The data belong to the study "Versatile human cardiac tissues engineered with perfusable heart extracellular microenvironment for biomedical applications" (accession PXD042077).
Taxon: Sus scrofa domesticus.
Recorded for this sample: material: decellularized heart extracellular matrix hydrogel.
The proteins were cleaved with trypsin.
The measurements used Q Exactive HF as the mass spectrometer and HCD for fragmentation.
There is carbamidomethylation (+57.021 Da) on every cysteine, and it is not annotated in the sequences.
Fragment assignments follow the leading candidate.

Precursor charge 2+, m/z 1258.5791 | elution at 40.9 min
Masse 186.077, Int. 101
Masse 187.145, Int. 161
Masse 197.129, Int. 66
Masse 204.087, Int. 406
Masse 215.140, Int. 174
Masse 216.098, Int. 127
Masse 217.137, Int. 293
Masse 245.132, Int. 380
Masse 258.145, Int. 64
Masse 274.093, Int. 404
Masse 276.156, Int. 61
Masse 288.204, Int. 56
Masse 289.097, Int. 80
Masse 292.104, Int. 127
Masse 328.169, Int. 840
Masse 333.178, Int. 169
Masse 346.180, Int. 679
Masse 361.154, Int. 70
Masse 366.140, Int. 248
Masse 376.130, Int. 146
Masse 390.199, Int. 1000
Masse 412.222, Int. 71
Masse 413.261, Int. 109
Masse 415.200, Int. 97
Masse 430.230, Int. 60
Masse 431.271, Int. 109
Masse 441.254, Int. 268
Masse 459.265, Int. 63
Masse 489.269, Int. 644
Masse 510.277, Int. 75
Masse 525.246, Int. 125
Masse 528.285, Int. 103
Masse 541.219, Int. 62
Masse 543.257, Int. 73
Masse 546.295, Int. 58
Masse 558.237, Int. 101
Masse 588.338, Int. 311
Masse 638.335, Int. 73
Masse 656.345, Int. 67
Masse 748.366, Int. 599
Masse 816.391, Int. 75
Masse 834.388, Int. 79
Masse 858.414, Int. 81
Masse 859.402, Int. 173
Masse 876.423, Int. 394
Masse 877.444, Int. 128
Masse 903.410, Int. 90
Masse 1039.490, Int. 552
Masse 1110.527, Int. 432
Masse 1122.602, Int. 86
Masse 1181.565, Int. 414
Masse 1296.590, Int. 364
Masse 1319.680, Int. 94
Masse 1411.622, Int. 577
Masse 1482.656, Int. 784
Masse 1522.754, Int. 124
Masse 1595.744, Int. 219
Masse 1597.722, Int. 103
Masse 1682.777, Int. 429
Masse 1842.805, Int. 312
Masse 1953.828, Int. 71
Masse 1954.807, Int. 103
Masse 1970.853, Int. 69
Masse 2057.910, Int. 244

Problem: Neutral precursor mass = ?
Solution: 2515.144 Da, obtained as 2 × (m/z − 1.00728).

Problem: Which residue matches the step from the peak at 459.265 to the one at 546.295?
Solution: Observed 87.030, residue mass 87.032, matched to serine (S).

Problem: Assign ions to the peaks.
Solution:
- 276.156: y2
- 333.178: y3
- 390.199: y4
- 489.269: y5
- 588.338: y6
- 748.366: y7
- 876.423: y8
- 1039.490: y9
- 1110.527: y10
- 1181.565: y11
- 1296.590: y12
- 1411.622: y13
- 1482.656: y14
- 1595.744: y15
- 1682.777: y16
- 1842.805: y17
- 1970.853: y18
- 2057.910: y19
- 245.132: b2
- 346.180: b3
- 459.265: b4
- 546.295: b5
- 834.388: b7
- 258.145: y2-H2O
- 858.414: y8-H2O
- 859.402: y8-NH3
- 1953.828: y18-NH3
- 328.169: b3-H2O
- 441.254: b4-H2O
- 528.285: b5-H2O
- 656.345: b6-H2O
- 903.410: b8-H2O
- 217.137: a2
- 431.271: a4
- 187.145: internal-LT-CO
- 197.129: internal-LT-H2O
- 215.140: internal-LT
- 216.098: internal-SQ
- 289.097: internal-QC
- 361.154: internal-CSL
- 376.130: internal-SQC
- 430.230: internal-TISQ

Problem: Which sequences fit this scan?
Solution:
#1 MLTISQCSLADDAAYQCVVGGEK [0.99]